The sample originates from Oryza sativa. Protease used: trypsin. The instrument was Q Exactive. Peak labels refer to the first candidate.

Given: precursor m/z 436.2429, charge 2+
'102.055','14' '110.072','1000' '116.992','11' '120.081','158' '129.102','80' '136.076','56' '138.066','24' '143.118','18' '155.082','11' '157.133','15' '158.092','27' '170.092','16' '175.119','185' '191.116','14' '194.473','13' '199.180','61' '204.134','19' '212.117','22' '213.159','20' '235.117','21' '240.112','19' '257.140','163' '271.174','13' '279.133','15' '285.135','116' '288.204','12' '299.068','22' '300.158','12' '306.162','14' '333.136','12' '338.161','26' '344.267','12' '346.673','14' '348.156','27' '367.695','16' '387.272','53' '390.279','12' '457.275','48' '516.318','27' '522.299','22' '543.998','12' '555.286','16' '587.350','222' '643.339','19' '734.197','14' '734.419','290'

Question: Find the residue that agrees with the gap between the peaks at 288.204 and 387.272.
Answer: Observed difference: 99.068. Matching residue: valine (V). Residue mass: 99.068.

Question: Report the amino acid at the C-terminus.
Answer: It is arginine (R).

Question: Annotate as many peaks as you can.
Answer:
* 175.12 = y1 +R
* 288.20 = y2 +I
* 387.27 = y3 +V
* 516.32 = y4 +E
* 587.35 = y5 +A
* 734.42 = y6 +F
* 285.14 = b2 +HF
* 158.09 = y1-NH3
* 271.17 = y2-NH3
* 338.16 = b3-H2O
* 257.14 = a2
* 213.16 = internal VI
* 300.16 = internal AEV
* 348.16 = internal FAE
* 102.06 = imm. E
* 110.07 = imm. H
* 120.08 = imm. F

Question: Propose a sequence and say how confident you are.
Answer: HFAEVIR [very strong, 99%]

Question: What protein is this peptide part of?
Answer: Annexin (OsJ_18375, B9FHU8), residues 457 to 463 (other genes whose proteins hold it: 4).

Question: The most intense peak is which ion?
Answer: m/z 110.072 corresponds to imm. H, i.e. the immonium ion of histidine.

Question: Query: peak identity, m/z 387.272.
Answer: mz=387.272; ion=y3; description=the last 3 residues (VIR), charge 1+

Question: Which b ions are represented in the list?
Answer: b2.